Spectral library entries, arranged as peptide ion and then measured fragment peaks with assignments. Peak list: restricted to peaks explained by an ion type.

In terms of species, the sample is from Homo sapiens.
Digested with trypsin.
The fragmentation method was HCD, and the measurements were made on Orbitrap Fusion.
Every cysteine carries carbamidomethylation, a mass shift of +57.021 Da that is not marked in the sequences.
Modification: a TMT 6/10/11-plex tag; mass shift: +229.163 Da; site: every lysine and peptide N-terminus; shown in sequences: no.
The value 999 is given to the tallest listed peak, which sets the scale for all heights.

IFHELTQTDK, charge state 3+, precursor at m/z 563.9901
102.055 [79] <E immonium>; 110.071 [198] <H immonium>; 230.113 [57] <int. TQ>;
230.170 [165] <tag ion>; 314.194 [483] <b3++>; 343.254 [102] <b1>;
351.703 [68] <y4-H2O++>; 376.276 [391] <y1>; 378.715 [999] <b4++>;
435.258 [250] <b5++>; 476.776 [327] <b6-H2O++>; 485.782 [86] <b6++>;
490.323 [412] <b2>; 491.299 [272] <y2>; 549.812 [52] <b7++>;
557.987 [106] <precursor-H2O+++>; 592.351 [663] <y3>; 599.387 [78] <a3>;
627.382 [367] <b3>; 702.397 [55] <y4-H2O>; 703.383 [169] <y4-NH3>;
720.410 [308] <y4>; 728.428 [51] <a4>; 756.425 [306] <b4>;
803.446 [51] <y5-H2O>; 821.457 [439] <y5>; 869.509 [95] <b5>;
934.541 [108] <y6>
Certainty: firm, 99%

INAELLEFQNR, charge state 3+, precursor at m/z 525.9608
102.055 [107] <E immonium>; 120.081 [94] <F immonium>; 175.119 [57] <y1>;
215.139 [44] <int. EL-CO>; 230.170 [43] <tag ion>; 243.134 [53] <int. EL>;
272.135 [44] <y2-NH3>; 289.162 [69] <y2>; 343.254 [54] <b1>;
400.193 [48] <y3-NH3>; 417.220 [117] <y3>; 457.297 [152] <b2>;
500.340 [60] <a3>; 528.334 [299] <b3>; 547.264 [36] <y4-NH3>;
564.289 [460] <y4>; 629.384 [131] <a4>; 657.377 [999] <b4>;
675.322 [85] <y5-H2O>; 693.332 [658] <y5>; 770.462 [609] <b5>;
806.416 [340] <y6>; 883.547 [72] <b6>; 919.501 [111] <y7>;
1012.589 [43] <b7>
Certainty: firm, 99%

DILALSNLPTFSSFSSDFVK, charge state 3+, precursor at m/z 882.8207
120.081 [185] <F immonium>; 230.170 [330] <tag ion>; 325.186 [291] <int. NLP>;
376.275 [809] <y1>; 475.343 [373] <y2>; 571.367 [227] <b3>;
622.415 [298] <y3>; 642.403 [622] <b4>; 737.446 [277] <y4>;
755.487 [409] <b5>; 824.479 [189] <y5>; 842.518 [268] <b6>;
911.503 [464] <y6>; 938.551 [183] <b7-H2O>; 956.564 [863] <b7>;
1058.573 [254] <y7>; 1069.645 [999] <b8>; 1145.603 [180] <y8>;
1232.634 [233] <y9>; 1577.801 [267] <y12>
Certainty: firm, 99%

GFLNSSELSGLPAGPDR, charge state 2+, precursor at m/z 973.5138
175.119 [999] <y1>; 230.170 [784] <tag ion>; 287.191 [318] <b1>;
406.265 [320] <a2>; 427.194 [295] <y4-NH3>; 434.259 [573] <b2>;
444.220 [213] <y4>; 547.345 [421] <b3>; 595.283 [483] <y6-NH3>;
612.310 [741] <y6>; 661.387 [386] <b4>; 748.420 [174] <b5>;
782.418 [246] <y8>; 869.447 [302] <y9>; 964.499 [952] <b7>;
982.531 [456] <y10>; 1077.577 [425] <b8>; 1164.606 [298] <b9>;
1198.601 [267] <y12>; 1221.630 [652] <b10>; 1285.637 [490] <y13>;
1306.718 [260] <a11>; 1334.715 [906] <b11>; 1399.679 [634] <y14>;
1512.766 [417] <y15>; 1771.898 [291] <b16>
Certainty: firm, 99%

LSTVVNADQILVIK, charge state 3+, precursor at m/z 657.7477
186.087 [125] <int. NA>; 214.119 [126] <int. VN>; 230.170 [172] <tag ion>;
244.093 [89] <int. DQ>; 301.114 [117] <int. NAD>; 315.130 [91] <int. ADQ>;
376.275 [737] <y1>; 400.182 [64] <int. VNAD>; 429.172 [92] <int. NADQ>;
489.360 [999] <y2>; 531.334 [130] <b3>; 588.428 [790] <y3>;
630.402 [784] <b4>; 701.513 [857] <y4>; 729.471 [699] <b5>;
814.597 [158] <y5>; 843.514 [331] <b6>; 914.551 [155] <b7>;
1029.578 [335] <b8>; 1157.635 [398] <b9>
Certainty: firm, 99%